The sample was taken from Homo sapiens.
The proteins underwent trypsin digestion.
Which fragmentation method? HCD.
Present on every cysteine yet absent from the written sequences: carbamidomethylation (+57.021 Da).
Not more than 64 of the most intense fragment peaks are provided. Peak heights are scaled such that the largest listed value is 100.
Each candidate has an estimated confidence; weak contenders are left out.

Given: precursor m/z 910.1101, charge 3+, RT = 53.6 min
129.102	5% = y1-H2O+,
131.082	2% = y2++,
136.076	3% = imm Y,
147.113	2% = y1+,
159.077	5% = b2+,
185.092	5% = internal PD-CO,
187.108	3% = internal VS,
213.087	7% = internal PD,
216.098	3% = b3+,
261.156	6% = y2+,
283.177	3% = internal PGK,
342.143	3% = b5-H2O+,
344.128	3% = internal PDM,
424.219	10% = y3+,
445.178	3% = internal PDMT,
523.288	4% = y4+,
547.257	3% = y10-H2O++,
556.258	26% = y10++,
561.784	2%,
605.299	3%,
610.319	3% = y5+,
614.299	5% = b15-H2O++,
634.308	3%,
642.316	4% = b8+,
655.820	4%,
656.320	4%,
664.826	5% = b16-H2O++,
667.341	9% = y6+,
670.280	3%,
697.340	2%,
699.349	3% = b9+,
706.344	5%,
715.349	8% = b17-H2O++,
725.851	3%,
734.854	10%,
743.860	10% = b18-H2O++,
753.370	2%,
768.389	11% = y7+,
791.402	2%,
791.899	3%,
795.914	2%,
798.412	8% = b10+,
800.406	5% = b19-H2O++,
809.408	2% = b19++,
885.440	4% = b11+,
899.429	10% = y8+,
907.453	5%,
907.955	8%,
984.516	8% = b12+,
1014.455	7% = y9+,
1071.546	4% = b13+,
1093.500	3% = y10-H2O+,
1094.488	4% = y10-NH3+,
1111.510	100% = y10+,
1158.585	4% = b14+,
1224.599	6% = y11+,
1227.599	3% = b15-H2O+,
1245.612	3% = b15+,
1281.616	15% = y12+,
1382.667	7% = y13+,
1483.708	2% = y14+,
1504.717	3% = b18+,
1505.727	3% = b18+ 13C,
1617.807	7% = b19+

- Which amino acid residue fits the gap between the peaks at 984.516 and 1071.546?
  The spacing comes out at 87.030. That corresponds to serine (S), residue mass 87.032.

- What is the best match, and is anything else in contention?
  * SAGSGPGKGVSVSSSTTGLPDMTGSVYNK - secure